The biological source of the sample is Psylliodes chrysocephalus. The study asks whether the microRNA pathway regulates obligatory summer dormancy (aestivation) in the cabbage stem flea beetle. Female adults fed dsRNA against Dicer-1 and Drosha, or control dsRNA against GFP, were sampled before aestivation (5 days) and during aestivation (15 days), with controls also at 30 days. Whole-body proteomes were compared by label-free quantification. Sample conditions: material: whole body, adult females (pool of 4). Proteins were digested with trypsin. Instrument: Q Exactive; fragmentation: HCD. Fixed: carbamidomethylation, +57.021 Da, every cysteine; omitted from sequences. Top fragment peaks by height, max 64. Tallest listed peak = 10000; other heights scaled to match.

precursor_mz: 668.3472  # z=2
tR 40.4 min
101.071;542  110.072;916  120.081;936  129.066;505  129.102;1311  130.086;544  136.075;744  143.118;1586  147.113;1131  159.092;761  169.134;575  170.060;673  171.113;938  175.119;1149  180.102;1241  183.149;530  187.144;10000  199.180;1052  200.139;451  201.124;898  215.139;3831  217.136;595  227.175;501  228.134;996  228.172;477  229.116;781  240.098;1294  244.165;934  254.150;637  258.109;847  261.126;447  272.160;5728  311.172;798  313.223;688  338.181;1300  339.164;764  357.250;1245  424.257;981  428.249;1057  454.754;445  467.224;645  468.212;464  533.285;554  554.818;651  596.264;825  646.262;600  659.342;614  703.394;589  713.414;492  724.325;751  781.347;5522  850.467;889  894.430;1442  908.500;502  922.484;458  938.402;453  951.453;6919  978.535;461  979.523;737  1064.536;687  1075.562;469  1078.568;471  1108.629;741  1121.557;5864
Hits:
- TLGLGLGQEEYR, 0.99
Elemental formula: C58H94N16O20
Precursor error: -2.4 ppm
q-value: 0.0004
Protein: Chitin-binding type-2 domain-containing protein (PSYICH_LOCUS10869, A0A9P0D2V7)
Position in protein: 189-200
Species: Psylliodes chrysocephalus
Precursor neutral mass: 1334.680 Da
Order taken from the database: T1-L2
Identified fragments: 175.119 (y1 +R), 338.181 (y2 +Y), 467.224 (y3 +E), 596.264 (y4 +E), 724.325 (y5 +Q), 781.347 (y6 +G), 894.430 (y7 +L), 951.453 (y8 +G), 1064.536 (y9 +L), 1121.557 (y10 +G), 215.139 (b2 +TL), 272.160 (b3 +G), 254.150 (b3-H2O), 424.257 (b5-H2O), 187.144 (a2), 244.165 (a3), 659.342 (p-H2O²⁺), 143.118 (int. LG-CO), 171.113 (int. LG), 228.134 (int. GLG), 240.098 (int. QE-H2O), 258.109 (int. QE), 101.071 (Q immonium), 136.075 (Y immonium)